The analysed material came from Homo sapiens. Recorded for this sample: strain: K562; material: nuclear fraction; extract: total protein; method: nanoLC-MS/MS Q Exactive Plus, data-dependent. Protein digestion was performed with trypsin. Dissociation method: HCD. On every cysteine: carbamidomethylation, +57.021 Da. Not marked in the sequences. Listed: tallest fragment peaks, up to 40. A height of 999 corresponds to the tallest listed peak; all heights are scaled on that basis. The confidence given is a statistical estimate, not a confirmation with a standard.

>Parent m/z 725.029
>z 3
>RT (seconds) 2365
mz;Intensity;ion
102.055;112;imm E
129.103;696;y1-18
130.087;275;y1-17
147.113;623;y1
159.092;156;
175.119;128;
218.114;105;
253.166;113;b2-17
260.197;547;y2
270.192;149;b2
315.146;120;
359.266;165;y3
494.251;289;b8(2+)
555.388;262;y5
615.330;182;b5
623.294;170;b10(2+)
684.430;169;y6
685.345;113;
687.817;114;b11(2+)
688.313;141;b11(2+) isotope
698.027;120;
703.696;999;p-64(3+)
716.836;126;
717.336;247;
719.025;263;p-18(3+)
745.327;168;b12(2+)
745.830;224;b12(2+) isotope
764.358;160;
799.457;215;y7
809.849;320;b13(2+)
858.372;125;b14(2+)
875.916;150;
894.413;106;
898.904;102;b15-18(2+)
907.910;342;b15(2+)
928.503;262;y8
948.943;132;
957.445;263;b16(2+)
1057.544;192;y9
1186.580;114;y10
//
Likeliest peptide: IRM[Oxidation]PTKEDEEEDEPVVIK
Estimated probability: 99%
Modifications: oxidation on M3; Formula: C92H153N23O35S; Intensity explained: 82%; Bonds covered: 12 of 17; Protein match: Targeting protein for Xklp2 (TPX2, Q9ULW0); Position in protein: 495-512; Residues the ladder does not order: I1-R2, M3-T5, K6-D8